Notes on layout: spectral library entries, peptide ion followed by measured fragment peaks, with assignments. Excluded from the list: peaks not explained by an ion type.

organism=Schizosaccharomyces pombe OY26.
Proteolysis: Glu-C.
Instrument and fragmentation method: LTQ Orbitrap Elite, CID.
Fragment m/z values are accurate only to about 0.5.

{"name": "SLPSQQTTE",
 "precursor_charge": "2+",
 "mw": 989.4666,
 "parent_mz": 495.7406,
 "msms": [[148.14, 31, "y1+"], [173.05, 49, "a2+"], [201.00, 70, "b2+"], [249.07, 62, "y2+"], [332.21, 20, "y3-H2O+"], [350.12, 53, "y3+"], [513.26, 83, "b5+"], [623.28, 23, "b6-H2O+"], [641.34, 80, "b6+"], [790.49, 61, "y7+"], [825.38, 26, "b8-H2O+"], [843.40, 100, "b8+"]]}
Match confidence: 99%

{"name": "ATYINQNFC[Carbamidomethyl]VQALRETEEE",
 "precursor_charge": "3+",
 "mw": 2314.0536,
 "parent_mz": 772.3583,
 "msms": [[259.12, 7, "y2-H2O+"], [277.04, 7, "y2+"], [670.23, 4, "b11++"], [674.32, 6, "b6-NH3+"], [706.16, 19, "b12++"], [840.42, 14, "b14++"], [904.75, 11, "b15++"], [933.72, 10, "y15++"], [946.65, 12, "b16-H2O++"], [955.55, 50, "b16++"], [976.46, 5, "y8+"], [1011.44, 29, "b17-NH3++ or b17-H2O++"], [1020.14, 100, "b17++"], [1075.49, 7, "b18-H2O++"], [1084.65, 87, "b18++"], [1104.47, 7, "y9+"]]}
Match confidence: 99%

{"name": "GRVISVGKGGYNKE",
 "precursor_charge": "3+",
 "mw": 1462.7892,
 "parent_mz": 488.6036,
 "msms": [[186.17, 12, "a2+"], [276.06, 58, "y2+"], [398.30, 13, "y7++ or a4+"], [418.84, 12, "b9-H2O++"], [426.61, 40, "y8++"], [427.92, 19, "b9++"], [495.25, 14, "b5-H2O+"], [513.29, 38, "b5+"], [538.02, 14, "b11++"], [594.72, 21, "b12++"], [612.37, 56, "b6+"], [613.33, 16, "b6+ 13C"], [659.12, 100, "b13++"], [667.25, 61, "y6+"], [668.18, 22, "y6+ 13C"], [669.37, 55, "b7+"], [670.40, 17, "b7+ 13C"]]}
Match confidence: 99%